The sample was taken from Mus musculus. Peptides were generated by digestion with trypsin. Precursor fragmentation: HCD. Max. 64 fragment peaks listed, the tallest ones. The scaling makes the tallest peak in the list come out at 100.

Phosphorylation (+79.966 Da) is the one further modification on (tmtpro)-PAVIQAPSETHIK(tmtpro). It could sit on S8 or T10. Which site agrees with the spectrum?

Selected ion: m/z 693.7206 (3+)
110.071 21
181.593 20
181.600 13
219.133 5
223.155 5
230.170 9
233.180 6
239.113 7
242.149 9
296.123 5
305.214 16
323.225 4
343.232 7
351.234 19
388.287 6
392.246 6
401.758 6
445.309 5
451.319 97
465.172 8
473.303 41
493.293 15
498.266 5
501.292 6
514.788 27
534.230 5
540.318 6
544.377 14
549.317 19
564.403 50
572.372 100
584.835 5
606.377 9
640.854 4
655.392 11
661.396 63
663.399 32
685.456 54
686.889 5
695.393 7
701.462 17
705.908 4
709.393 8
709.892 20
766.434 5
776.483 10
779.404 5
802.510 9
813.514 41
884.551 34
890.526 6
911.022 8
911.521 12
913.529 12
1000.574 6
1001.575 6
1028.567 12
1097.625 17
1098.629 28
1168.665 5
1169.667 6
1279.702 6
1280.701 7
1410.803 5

Position of the modification: S8. Written out: (tmtpro)-PAVIQAPS(ph)ETHIK(tmtpro). Putting the modification on S8 matches y4^2+ at 401.758 and y4 at 802.510; putting it on T10 does not.

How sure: very strong, 99%
Matched peaks: 572.372: b3 | 451.319: y1 | 685.456: b4 | 564.403: y2 | 813.514: b5 | 473.303: b2 | 884.551: b6 | 110.071: H immonium | 351.234: y3^2+ | 549.317: y7-H3PO4^2+ | 1097.625: y7-H3PO4 | 701.462: y3 | 305.214: whole tag | 544.377: a3 | 802.510: y4 | 242.149: internal-IQ | 709.393: b11-H3PO4^2+ | 239.113: internal-TH | 1001.575: y6-H3PO4 isotope | 1169.667: y8-H3PO4 isotope | 1000.574: y6-H3PO4 | 401.758: y4^2+ | 1168.665: y8-H3PO4 | 445.309: a2 | 584.835: y8-H3PO4^2+